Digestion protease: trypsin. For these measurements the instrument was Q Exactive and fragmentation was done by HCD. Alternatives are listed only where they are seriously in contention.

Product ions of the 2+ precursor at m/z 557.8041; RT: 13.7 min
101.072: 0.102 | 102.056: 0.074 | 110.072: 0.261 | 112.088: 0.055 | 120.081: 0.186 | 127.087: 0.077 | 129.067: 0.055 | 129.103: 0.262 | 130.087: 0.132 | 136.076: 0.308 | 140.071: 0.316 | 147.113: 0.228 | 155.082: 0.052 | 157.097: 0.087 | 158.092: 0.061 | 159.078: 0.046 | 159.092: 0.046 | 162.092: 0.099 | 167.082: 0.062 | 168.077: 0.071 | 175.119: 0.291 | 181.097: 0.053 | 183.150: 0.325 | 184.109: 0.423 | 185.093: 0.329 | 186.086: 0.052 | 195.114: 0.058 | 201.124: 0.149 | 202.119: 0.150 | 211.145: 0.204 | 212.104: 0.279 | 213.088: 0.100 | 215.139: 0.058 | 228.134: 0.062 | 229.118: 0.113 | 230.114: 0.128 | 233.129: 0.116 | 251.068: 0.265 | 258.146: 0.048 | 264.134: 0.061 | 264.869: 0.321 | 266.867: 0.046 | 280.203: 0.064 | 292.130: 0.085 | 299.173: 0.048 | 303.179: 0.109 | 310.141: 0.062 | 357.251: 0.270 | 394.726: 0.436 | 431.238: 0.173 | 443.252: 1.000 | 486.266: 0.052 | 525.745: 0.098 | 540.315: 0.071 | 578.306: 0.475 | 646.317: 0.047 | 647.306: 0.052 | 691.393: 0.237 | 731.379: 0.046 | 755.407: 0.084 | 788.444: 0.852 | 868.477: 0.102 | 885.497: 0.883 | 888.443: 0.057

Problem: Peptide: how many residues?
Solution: It contains 10 residues.

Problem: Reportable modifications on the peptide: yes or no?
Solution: Negative.

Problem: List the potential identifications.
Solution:
1. QTPPLFQAGR (prob. 99%)

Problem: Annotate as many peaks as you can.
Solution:
175.119 → y1
303.179 → y3
431.238 → y4
578.306 → y5
691.393 → y6
788.444 → y7
394.726 → y7^2
885.497 → y8
443.252 → y8^2
230.114 → b2
158.092 → y1-NH3
868.477 → y8-NH3
212.104 → b2-H2O
213.088 → b2-NH3
310.141 → b3-NH3
101.072 → a1
202.119 → a2
299.173 → a3
129.067 → internal AG
183.150 → internal PL-CO
195.114 → internal PP
211.145 → internal PL
112.088 → Imm-R-NH3
120.081 → Imm-F

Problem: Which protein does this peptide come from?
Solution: Meteorin (METRN, Q9UJH8), residues 218 to 227.